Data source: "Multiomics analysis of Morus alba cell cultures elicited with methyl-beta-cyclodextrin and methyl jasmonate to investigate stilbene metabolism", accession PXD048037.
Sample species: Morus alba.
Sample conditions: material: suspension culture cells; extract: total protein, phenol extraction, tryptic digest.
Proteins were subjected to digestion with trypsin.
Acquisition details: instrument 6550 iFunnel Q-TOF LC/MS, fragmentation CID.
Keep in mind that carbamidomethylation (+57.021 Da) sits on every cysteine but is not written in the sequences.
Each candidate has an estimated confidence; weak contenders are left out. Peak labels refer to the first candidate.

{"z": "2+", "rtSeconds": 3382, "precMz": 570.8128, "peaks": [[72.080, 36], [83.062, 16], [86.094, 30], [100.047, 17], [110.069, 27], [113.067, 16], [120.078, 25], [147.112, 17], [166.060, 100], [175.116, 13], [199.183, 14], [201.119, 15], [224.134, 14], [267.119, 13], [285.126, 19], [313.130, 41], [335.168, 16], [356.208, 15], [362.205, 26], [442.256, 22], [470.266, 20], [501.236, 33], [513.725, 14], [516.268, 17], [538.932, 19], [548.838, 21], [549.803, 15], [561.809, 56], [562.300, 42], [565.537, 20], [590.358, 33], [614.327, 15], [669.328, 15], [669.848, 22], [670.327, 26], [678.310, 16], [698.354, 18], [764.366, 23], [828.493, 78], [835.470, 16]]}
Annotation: no ion series assigned
Top hit: not identified
Observed mass: 1139.611 Da